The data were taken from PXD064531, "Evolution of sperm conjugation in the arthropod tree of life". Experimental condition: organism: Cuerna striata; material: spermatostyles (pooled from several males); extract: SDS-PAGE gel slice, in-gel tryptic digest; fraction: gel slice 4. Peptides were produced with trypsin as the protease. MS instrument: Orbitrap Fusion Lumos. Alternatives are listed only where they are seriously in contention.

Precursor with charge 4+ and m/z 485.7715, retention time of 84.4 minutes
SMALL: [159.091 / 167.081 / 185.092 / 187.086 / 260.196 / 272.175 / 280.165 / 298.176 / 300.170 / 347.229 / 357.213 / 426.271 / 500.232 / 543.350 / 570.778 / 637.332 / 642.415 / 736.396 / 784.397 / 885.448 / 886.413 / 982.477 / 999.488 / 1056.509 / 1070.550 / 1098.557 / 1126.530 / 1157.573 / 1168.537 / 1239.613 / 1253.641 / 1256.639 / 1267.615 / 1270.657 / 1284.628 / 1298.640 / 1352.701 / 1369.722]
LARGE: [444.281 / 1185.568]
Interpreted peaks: 260.196 y2+; 347.229 y3+; 444.281 y4+; 543.350 y5+; 272.175 y5++; 642.415 y6+; 300.170 b2+; 1185.568 b9+; 1298.640 b10+; 426.271 y4-H2O+; 1168.537 b9-NH3+; 1157.573 a9+; 1270.657 a10+; 167.081 internal-PS-H2O; 185.092 internal-PS; 280.165 internal-PSL-H2O; 298.176 internal-PSL; 159.091 imm(W)
Top candidate: LWNTFHKEELVVPSLK (99%)
Share of listed intensity explained: 65%
Protein: NADP-dependent oxidoreductase domain-containing protein (g.15371, A0A1B6GJ45)
Position in protein: 147-162
Neutral mass: 1939.057 Da